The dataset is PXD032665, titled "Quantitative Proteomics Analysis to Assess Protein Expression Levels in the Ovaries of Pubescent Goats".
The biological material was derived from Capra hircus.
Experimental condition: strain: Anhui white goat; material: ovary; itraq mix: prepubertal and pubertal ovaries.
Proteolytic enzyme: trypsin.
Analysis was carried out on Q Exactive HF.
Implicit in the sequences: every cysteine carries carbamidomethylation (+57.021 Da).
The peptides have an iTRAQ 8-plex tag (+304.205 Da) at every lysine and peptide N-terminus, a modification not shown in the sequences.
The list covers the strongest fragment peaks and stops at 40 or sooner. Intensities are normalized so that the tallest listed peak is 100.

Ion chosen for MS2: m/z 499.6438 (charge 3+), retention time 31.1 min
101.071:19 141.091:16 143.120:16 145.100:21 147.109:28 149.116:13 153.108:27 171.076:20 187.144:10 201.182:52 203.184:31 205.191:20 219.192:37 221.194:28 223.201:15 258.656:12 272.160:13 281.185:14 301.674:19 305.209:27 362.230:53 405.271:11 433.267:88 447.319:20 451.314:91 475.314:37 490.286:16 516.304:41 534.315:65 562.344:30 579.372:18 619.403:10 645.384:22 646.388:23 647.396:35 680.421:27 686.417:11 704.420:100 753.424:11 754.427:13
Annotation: 451.314 = y1, 579.372 = y2, 680.421 = y3, 433.267 = b1, 534.315 = b2, 647.396 = b3, 704.420 = b4, 562.344 = y2-17, 516.304 = b2-18, 686.417 = b4-18, 405.271 = a1, 619.403 = a3, 272.160 = int. TLG, 101.071 = imm. Q, 305.209 = tag ion
Candidates, best first: {"QTLGITQK": 0.99}
Modifications: only the fixed ones
Elemental formula: C52[13C]14H117N17[15N]2O19
Matched intensity: 50%
Cleavages seen: 7 of 7
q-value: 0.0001
Measured neutral mass: 1495.910 Da
Residues whose order the peaks leave open: none